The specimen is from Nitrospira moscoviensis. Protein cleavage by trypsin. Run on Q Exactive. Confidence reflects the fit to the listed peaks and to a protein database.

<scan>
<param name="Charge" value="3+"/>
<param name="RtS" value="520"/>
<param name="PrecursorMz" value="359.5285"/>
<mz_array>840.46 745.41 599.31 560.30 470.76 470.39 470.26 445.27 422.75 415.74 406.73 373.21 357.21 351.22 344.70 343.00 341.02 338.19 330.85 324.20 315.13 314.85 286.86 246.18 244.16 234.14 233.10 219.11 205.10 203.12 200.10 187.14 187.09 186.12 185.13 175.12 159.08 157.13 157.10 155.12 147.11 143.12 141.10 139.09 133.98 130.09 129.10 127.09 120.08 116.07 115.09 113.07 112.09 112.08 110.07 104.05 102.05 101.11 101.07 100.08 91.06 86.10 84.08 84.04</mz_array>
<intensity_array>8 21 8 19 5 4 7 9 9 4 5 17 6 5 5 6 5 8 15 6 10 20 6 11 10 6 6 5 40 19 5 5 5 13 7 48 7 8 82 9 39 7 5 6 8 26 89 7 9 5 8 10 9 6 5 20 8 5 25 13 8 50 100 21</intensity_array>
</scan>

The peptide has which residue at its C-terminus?
K = lysine.

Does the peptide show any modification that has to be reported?
Negative.

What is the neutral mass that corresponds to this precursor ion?
1075.564 Da; that is (m/z − 1.00728) times 3.

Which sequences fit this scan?
1) TMVGKDAQVK (confidence 0.99)

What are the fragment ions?
imm K-NH3 = 84.08; y(1)-H2O+ = 129.10; a(2)+ = 205.10; y(1)+ = 147.11; y(1)-NH3+ = 130.09; imm Q = 101.07; imm Q-NH3 = 84.04; y(7)+ = 745.41; imm M = 104.05; y(5)+ = 560.30; y(7)++ = 373.21; y(2)+ = 246.18; int DAQ = 315.13; y(4)+ = 445.27; y(8)++ = 422.75; y(3)-NH3+ = 357.21; b(2)+ = 233.10; y(6)++ = 344.70; imm K = 101.11

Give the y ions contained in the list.
y1, y2, y4, y5, y6, y7 and y8.